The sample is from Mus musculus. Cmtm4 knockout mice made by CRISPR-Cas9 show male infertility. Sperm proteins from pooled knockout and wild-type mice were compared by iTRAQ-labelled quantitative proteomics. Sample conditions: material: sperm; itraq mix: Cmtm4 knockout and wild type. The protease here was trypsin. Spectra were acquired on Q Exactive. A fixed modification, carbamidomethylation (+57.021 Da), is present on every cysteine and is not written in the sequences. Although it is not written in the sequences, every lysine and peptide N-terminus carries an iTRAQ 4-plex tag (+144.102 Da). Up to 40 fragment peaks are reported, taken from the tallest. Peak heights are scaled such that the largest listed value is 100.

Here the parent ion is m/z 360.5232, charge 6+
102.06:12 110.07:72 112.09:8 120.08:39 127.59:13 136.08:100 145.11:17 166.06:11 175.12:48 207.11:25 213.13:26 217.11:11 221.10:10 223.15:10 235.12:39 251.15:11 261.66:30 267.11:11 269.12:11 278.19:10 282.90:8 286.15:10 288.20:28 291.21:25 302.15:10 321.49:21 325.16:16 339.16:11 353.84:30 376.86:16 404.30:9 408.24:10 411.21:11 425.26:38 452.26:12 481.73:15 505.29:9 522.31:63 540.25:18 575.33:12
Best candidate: HEEHERPPFVAYPHLR
Confidence: 0.99
Alternatives: none found
Modified residues: only the fixed ones; Molecular formula: C96[13C]3H144N29[15N]O25; Monoisotopic mass: 2157.0990 Da; Precursor mass error: -1.6 ppm; Explained intensity: 78%; Bond coverage: 9 of 15; Source protein: Cytochrome c oxidase subunit 6A1, mitochondrial (Cox6a1, P43024); Location: 65-80; Taxon: Mus musculus; Neutral mass: 2157.096 Da
Fragment matches: 175.12 -> y1 +R | 288.20 -> y2 +L | 425.26 -> y3 +H | 213.13 -> y3++ | 522.31 -> y4 +P | 261.66 -> y4++ | 411.21 -> b2 +HE | 540.25 -> b3 +E | 339.16 -> b4++ +H | 481.73 -> b6++ +ER | 321.49 -> b6+++ | 353.84 -> b7+++ +P | 408.24 -> y3-NH3 | 505.29 -> y4-NH3 | 223.15 -> HL-CO internal | 235.12 -> PH internal | 251.15 -> HL internal | 267.11 -> EH internal | 286.15 -> ER internal | 102.06 -> imm E | 110.07 -> imm H | 112.09 -> imm R-NH3 | 120.08 -> imm F | 136.08 -> imm Y | 145.11 -> whole tag